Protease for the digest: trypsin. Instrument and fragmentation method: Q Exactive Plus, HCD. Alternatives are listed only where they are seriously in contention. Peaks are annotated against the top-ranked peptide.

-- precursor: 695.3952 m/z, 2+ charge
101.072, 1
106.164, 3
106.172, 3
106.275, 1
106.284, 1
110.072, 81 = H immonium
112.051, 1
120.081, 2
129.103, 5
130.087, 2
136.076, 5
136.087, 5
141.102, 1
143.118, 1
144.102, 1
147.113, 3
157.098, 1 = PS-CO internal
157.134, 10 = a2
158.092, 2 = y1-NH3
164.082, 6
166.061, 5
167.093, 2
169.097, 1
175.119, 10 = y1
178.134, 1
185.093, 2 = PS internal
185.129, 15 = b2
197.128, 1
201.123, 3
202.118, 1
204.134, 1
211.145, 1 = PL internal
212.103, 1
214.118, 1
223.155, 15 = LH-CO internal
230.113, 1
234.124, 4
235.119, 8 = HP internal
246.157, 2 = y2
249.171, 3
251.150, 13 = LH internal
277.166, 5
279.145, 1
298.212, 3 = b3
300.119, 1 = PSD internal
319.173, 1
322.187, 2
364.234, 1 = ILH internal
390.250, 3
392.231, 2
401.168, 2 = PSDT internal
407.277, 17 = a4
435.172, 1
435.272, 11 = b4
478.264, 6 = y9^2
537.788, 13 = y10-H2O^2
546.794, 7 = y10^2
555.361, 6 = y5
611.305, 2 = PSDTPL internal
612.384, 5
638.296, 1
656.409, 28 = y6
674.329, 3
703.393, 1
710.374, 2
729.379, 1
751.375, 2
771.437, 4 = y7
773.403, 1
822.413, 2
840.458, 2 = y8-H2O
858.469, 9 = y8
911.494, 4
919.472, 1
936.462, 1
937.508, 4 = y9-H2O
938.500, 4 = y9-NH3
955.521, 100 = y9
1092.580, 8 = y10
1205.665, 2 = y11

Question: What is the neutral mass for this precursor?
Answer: 1388.776 Da, found by subtracting 1.00728 from the m/z and multiplying the difference by 2.

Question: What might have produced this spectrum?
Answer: AILHPSDTPLVAR
Match confidence: almost certain

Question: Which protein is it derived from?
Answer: Large ribosomal subunit protein bL35 (rpmI, A0A177MSE9, Methylomonas methanica), residues 48 to 60 (not unique: other genes encoding it, 1).

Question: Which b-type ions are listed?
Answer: b2, b3 and b4.

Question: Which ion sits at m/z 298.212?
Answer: That's b3 at m/z 298.212, in other words the first 3 residues (AIL), charge 1+.

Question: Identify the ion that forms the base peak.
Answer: Ion y9 is the peak at m/z 955.521: the last 9 residues (PSDTPLVAR), charge 1+.